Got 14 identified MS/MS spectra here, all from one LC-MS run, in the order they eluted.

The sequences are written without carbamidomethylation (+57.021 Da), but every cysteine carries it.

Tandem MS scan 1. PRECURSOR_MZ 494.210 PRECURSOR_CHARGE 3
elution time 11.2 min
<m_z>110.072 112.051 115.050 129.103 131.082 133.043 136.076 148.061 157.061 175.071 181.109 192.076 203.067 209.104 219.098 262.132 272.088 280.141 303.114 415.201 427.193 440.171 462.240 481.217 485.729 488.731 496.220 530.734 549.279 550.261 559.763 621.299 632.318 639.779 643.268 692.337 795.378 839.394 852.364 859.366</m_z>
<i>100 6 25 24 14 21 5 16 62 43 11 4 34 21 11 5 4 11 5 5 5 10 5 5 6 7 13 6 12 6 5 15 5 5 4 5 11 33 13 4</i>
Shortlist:
1. SDCAAHPVTDHAAE 99%
Monoisotopic mass: 1479.6049 Da | Protein match: Amidophosphoribosyltransferase (purF, A1B911) | Position in protein: 486-499 | Protein's organism: Paracoccus denitrificans
Annotation:
mz,ion
110.072,imm H
175.071,a2
203.067,b2
839.394,y8
209.104,int AH
133.043,imm C(cam)
148.061,y1
621.299,int PVTDHA
280.141,int AAH
219.098,y2
181.109,int AH-CO
440.171,int CAAH
488.731,y9++
550.261,int PVTDH
427.193,y4
303.114,int CAA
559.763,y11++
639.779,y12++
643.268,y6

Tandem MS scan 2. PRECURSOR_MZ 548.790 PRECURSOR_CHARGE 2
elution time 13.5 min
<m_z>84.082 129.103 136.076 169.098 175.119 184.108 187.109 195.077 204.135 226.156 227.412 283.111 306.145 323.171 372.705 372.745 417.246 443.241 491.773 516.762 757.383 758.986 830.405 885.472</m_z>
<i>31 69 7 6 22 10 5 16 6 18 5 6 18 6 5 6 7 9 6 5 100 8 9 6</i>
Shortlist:
1. NPKPQDLER 99%
Monoisotopic mass: 1095.5673 Da | Protein match: DNA alkylation repair protein (Pden_2256, A1B4A4) | Position in protein: 152-160 | Protein's organism: Paracoccus denitrificans
Annotation:
mz,ion
757.383,y6
84.082,imm K-NH3
175.119,y1
226.156,int PK
195.077,b2-NH3
184.108,a2
443.241,y7++
417.246,y3
885.472,y7
323.171,b3-NH3
491.773,y8++

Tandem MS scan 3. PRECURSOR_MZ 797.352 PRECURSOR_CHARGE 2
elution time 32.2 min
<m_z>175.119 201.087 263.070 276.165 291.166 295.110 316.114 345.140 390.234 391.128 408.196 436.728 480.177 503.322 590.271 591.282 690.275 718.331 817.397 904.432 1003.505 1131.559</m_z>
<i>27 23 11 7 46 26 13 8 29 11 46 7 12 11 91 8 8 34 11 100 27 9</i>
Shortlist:
1. AEDM[+15.9949]QVSVQPGCTR 99%
Monoisotopic mass: 1592.6923 Da | Protein match: D-lactate dehydrogenase (cytochrome) (Pden_2187, A1B435) | Position in protein: 102-115 | Protein's organism: Paracoccus denitrificans
Annotation:
mz,ion
904.432,y8
590.271,y5
718.331,y6
1003.505,y9
175.119,y1
201.087,b2
316.114,b3
391.128,int DM[+15.9949]Q
817.397,y7
263.070,int DM[+15.9949]
1131.559,y10
690.275,b6
276.165,y2

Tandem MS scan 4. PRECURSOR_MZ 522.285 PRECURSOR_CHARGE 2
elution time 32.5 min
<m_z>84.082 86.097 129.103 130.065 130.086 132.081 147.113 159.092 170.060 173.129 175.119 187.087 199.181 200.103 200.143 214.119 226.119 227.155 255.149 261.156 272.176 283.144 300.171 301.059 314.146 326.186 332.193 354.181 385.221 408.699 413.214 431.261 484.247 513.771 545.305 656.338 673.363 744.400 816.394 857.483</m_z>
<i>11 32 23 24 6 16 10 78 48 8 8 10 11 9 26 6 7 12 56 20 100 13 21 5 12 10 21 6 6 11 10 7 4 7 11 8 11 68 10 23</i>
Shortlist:
1. WLAQNVANK 99%
Monoisotopic mass: 1042.5560 Da | Protein match: Quinolinate synthase (nadA, A1BAF2) | Position in protein: 195-203 | Protein's organism: Paracoccus denitrificans
Annotation:
mz,ion
272.176,a2
159.092,imm W
744.400,y7
86.097,imm L/I
857.483,y8
129.103,y1-H2O
332.193,y3
300.171,b2
261.156,y2
314.146,int AQN
673.363,y6
84.082,imm K-NH3
545.305,y5
413.214,int AQNV
147.113,y1
200.103,int AQ
656.338,y6-NH3
431.261,y4
513.771,parent-NH3++
130.086,y1-NH3
214.119,int NV

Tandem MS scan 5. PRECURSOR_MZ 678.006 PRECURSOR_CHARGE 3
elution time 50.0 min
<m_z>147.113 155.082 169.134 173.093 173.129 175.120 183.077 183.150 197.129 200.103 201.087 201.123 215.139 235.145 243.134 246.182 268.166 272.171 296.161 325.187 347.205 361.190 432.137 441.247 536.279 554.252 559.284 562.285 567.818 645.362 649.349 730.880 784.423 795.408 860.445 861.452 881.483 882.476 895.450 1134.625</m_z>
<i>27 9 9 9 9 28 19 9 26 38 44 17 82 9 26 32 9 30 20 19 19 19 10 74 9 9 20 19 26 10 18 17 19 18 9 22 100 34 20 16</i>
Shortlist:
1. ELAEEYYGPVPPKPDATR 99%
Monoisotopic mass: 2030.9949 Da | Protein match: Peptidase M16 domain protein (Pden_2715, A1B5K5) | Position in protein: 225-242 | Protein's organism: Paracoccus denitrificans
Annotation:
mz,ion
881.483,y8
215.139,a2
441.247,y8++
201.087,int AE
175.120,y1
567.818,y11++
197.129,int PV
243.134,b2
895.450,y16++
296.161,b3-H2O
559.284,y5
183.077,int AE-H2O
784.423,y7
347.205,y3
795.408,y14++
649.349,y12++
730.880,y13++
1134.625,y11
554.252,b5-H2O
169.134,int PV-CO
155.082,int GP
173.093,int AT

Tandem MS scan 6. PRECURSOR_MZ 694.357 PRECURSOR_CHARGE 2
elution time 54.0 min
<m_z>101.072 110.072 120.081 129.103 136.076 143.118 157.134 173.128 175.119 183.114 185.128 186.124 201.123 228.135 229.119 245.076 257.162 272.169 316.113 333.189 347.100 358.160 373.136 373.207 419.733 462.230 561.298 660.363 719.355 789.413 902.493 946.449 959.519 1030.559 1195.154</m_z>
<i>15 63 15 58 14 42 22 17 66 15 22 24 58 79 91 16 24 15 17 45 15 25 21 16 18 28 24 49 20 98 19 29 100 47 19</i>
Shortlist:
1. LDEAGIEVVETGR 99%
Monoisotopic mass: 1386.6991 Da | Protein match: UDP-N-acetylglucosamine 1-carboxyvinyltransferase (murA, A1B3F9) | Position in protein: 270-282 | Protein's organism: Paracoccus denitrificans
Annotation:
mz,ion
959.519,y9
789.413,y7
229.119,b2
175.119,y1
201.123,a2
660.363,y6
1030.559,y10
333.189,y3
462.230,y4
358.160,b3
561.298,y5
373.136,int DEAG
902.493,y8
316.113,int DEA
245.076,int DE

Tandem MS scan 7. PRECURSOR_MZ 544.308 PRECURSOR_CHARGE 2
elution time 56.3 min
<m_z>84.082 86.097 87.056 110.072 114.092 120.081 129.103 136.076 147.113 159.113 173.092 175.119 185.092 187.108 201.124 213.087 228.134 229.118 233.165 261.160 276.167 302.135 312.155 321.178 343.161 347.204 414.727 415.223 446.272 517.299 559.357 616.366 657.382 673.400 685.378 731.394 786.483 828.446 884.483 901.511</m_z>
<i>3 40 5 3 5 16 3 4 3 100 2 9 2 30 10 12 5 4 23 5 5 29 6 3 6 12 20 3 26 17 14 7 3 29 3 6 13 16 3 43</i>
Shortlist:
1. SVDLNIVATR 99%
Monoisotopic mass: 1086.6033 Da | Protein match: Short-chain dehydrogenase/reductase SDR (Pden_3714, A1B8D7) | Position in protein: 129-138 | Protein's organism: Paracoccus denitrificans
Annotation:
mz,ion
159.113,a2
901.511,y8
86.097,imm L/I
187.108,b2
673.400,y6
302.135,b3
446.272,y4
559.357,y5
786.483,y7
347.204,y3
201.124,int DL-CO
175.119,y1
343.161,int DLN
87.056,imm N
228.134,int LN
276.167,y2
229.118,int DL
415.223,b4
884.483,y8-NH3
173.092,int AT

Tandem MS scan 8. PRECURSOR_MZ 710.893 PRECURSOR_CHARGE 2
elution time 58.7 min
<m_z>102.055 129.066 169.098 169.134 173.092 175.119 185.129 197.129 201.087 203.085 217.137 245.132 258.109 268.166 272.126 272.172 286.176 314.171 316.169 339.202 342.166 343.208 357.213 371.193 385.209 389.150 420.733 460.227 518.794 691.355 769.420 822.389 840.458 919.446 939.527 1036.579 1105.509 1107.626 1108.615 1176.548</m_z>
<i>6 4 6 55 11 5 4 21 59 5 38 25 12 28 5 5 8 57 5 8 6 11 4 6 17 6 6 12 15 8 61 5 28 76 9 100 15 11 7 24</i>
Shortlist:
1. AEIAPVAPGTELPR 99%
Monoisotopic mass: 1419.7722 Da | Protein match: Surface antigen (D15) (Pden_2679, A1B5H2) | Position in protein: 150-163 | Protein's organism: Paracoccus denitrificans
Annotation:
mz,ion
1036.579,y10
769.420,y7
201.087,b2
314.171,b3
169.134,int PV-CO
840.458,y8
268.166,int APV
197.129,int PV
385.209,b4
518.794,y10++
1107.626,y11
173.092,a2
939.527,y9
286.176,a3
339.202,int APVA
102.055,imm E
169.098,int AP
420.733,y8++
175.119,y1
272.172,y2
357.213,a4
185.129,int IA

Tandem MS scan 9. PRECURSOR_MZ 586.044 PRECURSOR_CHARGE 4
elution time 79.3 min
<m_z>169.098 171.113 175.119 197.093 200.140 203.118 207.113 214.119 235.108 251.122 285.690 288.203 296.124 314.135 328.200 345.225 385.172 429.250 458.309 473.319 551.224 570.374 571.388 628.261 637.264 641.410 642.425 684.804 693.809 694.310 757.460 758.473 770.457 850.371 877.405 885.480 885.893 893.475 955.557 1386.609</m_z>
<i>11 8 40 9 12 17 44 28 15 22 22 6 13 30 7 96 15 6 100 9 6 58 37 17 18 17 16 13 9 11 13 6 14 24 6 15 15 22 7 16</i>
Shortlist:
1. AYEDGGHAYHATLPTDALLGLR 99%
Monoisotopic mass: 2340.1499 Da | Protein match: Aminotransferase, class V (Pden_1395, A1B1V2) | Position in protein: 239-260 | Protein's organism: Paracoccus denitrificans
Annotation:
mz,ion
458.309,y4
345.225,y3
207.113,a2
175.119,y1
571.388,y5
314.135,int PTD
850.371,b16++
637.264,b12++
628.261,b12-H2O++
642.425,y6
1386.609,b13
385.172,int PTDA
235.108,b2
885.893,b17++
757.460,y7
684.804,b13-H2O++
296.124,int PTD-H2O
694.310,b13++ M+1
693.809,b13++
171.113,int LG
328.200,y3-NH3
955.557,y9
288.203,y2
551.224,b10++
Likely co-fragmented peptide: VNLFIHVNFENQDEAPGLKR (4+, m/z 585.81): b2 214.119, y4 473.319, y5 570.374, y6 641.410, y7 770.457, y8 885.480

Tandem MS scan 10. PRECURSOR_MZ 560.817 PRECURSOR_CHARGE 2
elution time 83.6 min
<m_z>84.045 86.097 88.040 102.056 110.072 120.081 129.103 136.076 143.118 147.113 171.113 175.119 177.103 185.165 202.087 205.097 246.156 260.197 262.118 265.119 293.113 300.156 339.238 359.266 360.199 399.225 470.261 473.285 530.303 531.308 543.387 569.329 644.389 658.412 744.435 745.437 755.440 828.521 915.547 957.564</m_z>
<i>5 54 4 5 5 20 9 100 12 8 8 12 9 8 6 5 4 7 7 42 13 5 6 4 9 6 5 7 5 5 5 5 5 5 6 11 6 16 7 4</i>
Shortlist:
1. YEGLDLAVLK 99%
Monoisotopic mass: 1119.6176 Da | Protein match: Filamentation induced by cAMP protein Fic (Pden_1534, A1B290) | Position in protein: 108-117 | Protein's organism: Paracoccus denitrificans
Annotation:
mz,ion
136.076,imm Y
86.097,imm L/I
265.119,a2
828.521,y8
293.113,b2
143.118,int GL-CO
129.103,y1-H2O
171.113,int GL
147.113,y1
260.197,y2
399.225,int GLDL
300.156,int EGL
102.056,imm E
543.387,y5
658.412,y6
84.045,imm E-H2O
359.266,y3
957.564,y9
88.040,imm D
Likely co-fragmented peptide: GFGLTLGNALR (2+, m/z 559.82): y1 175.119, b2 205.097, b3 262.118, y4 473.285, y5 530.303, y7 744.435

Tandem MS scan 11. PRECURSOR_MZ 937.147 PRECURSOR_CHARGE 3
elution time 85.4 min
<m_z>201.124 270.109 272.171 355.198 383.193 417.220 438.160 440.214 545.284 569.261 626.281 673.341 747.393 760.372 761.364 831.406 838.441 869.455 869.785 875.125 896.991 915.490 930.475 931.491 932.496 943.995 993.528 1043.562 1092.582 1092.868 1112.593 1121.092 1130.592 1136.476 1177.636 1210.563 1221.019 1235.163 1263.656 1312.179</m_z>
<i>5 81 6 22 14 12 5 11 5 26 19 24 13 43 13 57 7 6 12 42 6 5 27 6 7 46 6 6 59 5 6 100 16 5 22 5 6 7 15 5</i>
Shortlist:
1. ADPGDLGPTVGFRPEAVSLVASGAQGANR 99%
Monoisotopic mass: 2808.4155 Da | Protein match: ABC transporter related protein (Pden_4066, A1B9D8) | Position in protein: 284-312 | Protein's organism: Paracoccus denitrificans
Annotation:
mz,ion
1121.092,y23++
270.109,int DPG
1092.582,y22++
831.406,y9
943.995,y19++
760.372,y8
875.125,y27+++
930.475,y10
569.261,b6
673.341,y7
1177.636,y24++
355.198,int GPTV
626.281,b7
1130.592,y12
1263.656,y26++
383.193,int PGDL
417.220,y4
440.214,int PGDLG
1235.163,y25++
1112.593,y12-H2O
931.491,b19-H2O++
1043.562,y11
993.528,y20++
438.160,b5-H2O
201.124,int TV
915.490,y18++
545.284,y5
1312.179,y27++

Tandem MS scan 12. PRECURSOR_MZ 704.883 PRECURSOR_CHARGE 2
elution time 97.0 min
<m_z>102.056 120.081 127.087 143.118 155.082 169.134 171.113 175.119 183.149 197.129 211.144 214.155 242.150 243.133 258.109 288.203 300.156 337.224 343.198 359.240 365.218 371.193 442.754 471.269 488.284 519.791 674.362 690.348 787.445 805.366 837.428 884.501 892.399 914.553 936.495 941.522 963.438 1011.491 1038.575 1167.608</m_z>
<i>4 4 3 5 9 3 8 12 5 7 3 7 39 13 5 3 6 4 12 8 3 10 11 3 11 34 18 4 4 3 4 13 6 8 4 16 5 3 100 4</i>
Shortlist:
1. AGLEPGPLWEAIR 99%
Monoisotopic mass: 1407.7510 Da
Annotation:
mz,ion
1038.575,y9
242.150,b3
519.791,y9++
674.362,y5
941.522,y8
243.133,int LE
884.501,y7
343.198,a4
175.119,y1
442.754,y7++
488.284,y4
371.193,b4
155.082,int PG
359.240,y3
171.113,int GL
214.155,a3
300.156,int GLE
143.118,int GL-CO
183.149,int PL-CO
1167.608,y10
787.445,y6
102.056,imm E
365.218,int PGPL
127.087,int PG-CO
211.144,int PL
288.203,y2
471.269,y8++

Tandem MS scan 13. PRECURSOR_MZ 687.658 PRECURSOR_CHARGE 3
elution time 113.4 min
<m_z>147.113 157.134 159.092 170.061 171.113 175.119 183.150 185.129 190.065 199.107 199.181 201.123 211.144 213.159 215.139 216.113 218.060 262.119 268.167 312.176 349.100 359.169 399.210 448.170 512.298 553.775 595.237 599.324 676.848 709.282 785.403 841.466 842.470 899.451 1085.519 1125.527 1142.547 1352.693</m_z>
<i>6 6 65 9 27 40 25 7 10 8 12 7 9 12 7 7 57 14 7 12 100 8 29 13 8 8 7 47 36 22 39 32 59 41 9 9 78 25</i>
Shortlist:
1. CGMVFNPLGWNWSLSHR 99%
Monoisotopic mass: 2059.9509 Da | Protein match: Ubiquinone biosynthesis O-methyltransferase (ubiG, A1B582) | Position in protein: 230-246 | Protein's organism: Paracoccus denitrificans
Annotation:
mz,ion
349.100,b3
1142.547,y9
159.092,imm W
218.060,b2
599.324,y5
899.451,y7
175.119,y1
785.403,y6
676.848,y11++
399.210,y3
171.113,int LG
183.150,int PL-CO
1352.693,y11
709.282,b6
262.119,int FN
448.170,b4
312.176,y2
190.065,a2
1085.519,y8
211.144,int PL
1125.527,y9-NH3
512.298,y4
359.169,int FNP
201.123,int SL
268.167,int PLG
595.237,b5

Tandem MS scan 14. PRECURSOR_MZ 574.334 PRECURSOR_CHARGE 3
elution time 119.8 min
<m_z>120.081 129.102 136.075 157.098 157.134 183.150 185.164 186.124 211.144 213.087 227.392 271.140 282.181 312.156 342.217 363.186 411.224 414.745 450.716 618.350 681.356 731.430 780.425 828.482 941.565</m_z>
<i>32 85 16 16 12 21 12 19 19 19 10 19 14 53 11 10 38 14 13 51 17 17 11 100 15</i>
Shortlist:
1. GVNVPDVVLPLAALSEK 99%
Monoisotopic mass: 1719.9771 Da | Protein match: Pyruvate kinase (Pden_2276, A1B4C4) | Position in protein: 158-174 | Protein's organism: Paracoccus denitrificans
Annotation:
mz,ion
828.482,y8
129.102,a2
312.156,int VPD
618.350,y6
411.224,int VPDV
183.150,int LP-CO
271.140,b3
213.087,int PD
211.144,int LP
731.430,y7
681.356,b7
157.098,b2
941.565,y9
414.745,y8++
282.181,int PLA
780.425,b8
363.186,y3

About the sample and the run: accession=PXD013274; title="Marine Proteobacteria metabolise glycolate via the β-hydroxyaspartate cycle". The sample is from Paracoccus denitrificans PD1222. Mid-exponential cells in minimal medium with succinate or glycolate; SDS lysis with heat and sonication, TCEP reduction, iodoacetamide alkylation, SP3 cleanup, trypsin digestion, C18 desalting; LC-MS/MS on Q Exactive. Experimental condition: strain: PD1222; material: cells; time: mid-exponential phase; extract: SDS lysate, tryptic peptides (SP3). The peptides result from digestion with trypsin. Source instrument: Q Exactive.